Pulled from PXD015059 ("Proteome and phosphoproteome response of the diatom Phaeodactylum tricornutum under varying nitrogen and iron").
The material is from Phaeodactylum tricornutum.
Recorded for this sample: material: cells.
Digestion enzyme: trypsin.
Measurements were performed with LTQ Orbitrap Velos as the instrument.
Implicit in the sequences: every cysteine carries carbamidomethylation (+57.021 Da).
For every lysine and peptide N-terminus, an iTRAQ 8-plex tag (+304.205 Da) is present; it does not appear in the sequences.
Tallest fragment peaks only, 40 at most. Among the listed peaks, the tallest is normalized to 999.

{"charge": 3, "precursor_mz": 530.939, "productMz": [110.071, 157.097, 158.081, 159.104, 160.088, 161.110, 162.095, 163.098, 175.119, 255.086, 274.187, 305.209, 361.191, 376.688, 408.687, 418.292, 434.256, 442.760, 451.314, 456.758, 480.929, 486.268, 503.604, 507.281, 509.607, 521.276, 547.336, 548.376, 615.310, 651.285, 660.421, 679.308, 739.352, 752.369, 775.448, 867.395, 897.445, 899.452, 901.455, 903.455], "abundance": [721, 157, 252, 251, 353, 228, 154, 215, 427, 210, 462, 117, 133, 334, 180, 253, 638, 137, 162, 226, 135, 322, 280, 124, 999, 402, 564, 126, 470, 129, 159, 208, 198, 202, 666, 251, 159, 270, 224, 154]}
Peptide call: Q(deam)LLDHEM(ox)EVR [99%]
Mods: deamidation on Q1 and oxidation on M7
Chemical formula: C60[13C]7H111N18[15N]O23S
Calculated monoisotopic mass: 1589.8026 Da
Explained intensity: 62%
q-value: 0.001
Species: Phaeodactylum tricornutum
Order taken from the database: M7-E8
Peak labels:
| m/z | ion |
|---|---|
| 175.12 | y(1) |
| 274.19 | y(2) |
| 679.31 | y(5) |
| 408.69 | y(6)++ |
| 434.26 | b(1) |
| 547.34 | b(2) |
| 660.42 | b(3) |
| 775.45 | b(4) |
| 456.76 | b(5)++ |
| 521.28 | b(6)++ |
| 486.27 | y(4)-CH4SO |
| 615.31 | y(5)-CH4SO |
| 752.37 | y(6)-CH4SO |
| 376.69 | y(6)-CH4SO++ |
| 867.40 | y(7)-CH4SO |
| 509.61 | parent-CH4SO+++ |
| 110.07 | immonium H |